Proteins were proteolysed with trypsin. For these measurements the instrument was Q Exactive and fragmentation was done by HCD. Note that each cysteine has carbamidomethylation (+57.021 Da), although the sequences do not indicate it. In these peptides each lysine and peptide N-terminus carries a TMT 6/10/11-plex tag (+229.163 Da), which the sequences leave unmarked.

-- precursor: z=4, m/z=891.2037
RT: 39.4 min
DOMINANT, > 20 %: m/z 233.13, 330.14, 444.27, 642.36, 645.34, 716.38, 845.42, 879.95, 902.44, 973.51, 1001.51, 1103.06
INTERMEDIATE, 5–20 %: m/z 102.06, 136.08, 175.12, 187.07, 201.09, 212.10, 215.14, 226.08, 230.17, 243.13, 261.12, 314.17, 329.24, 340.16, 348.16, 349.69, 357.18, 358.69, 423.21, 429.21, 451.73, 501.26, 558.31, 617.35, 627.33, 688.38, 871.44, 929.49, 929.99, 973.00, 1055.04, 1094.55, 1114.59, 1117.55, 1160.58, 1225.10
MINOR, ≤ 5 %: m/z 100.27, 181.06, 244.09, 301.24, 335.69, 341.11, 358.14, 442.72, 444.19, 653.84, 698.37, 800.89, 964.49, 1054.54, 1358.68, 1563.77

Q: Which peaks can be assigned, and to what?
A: 102.06 imm. E, 136.08 imm. Y, 175.12 y1, 187.07 int(EG), 201.09 int(AE), 212.10 int(NP), 215.14 int(IE-CO), 226.08 int(EN-H2O), 230.17 cleaved tag, 233.13 int(PY-CO), 243.13 int(IE), 244.09 int(EN), 261.12 int(PY), 301.24 a1, 329.24 b1, 330.14 int(PYS-H2O), 340.16 int(PNQ), 348.16 int(PYS), 357.18 int(IEN), 444.27 b2, 558.31 b3, 617.35 a4, 627.33 b4-H2O, 642.36 y6, 645.34 b4, 653.84 y11 2+, 688.38 a5, 698.37 b5-H2O, 716.38 b5, 845.42 b6, 871.44 y15-NH3 2+, 879.95 y15 2+, 902.44 b7, 929.49 y16 2+, 929.99 y16 2+ isotope, 964.49 y17-NH3 2+, 973.00 y17 2+, 973.51 y17 2+ isotope, 1001.51 b8, 1054.54 y18 2+, 1055.04 y18 2+ isotope, 1094.55 y19-NH3 2+, 1103.06 y19 2+, 1114.59 b9

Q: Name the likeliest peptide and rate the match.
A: VDNSAEGVIENPYSVPNQIHQNREPPSSVR
Confidence in the match: 99%

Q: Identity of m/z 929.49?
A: m/z: 929.49 | Ion: y16 2+ | Description: the last 16 residues (VPNQIHQNREPPSSVR), charge 2+

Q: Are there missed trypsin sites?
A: Cleavage did not occur after R23; the total is 1.

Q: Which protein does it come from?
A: Isoform 3 of Titin (Ttn, A2ASS6-3), residues 3722 to 3751.

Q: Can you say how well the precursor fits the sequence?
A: The calculated m/z is 891.2025, so the error is +1.3 ppm.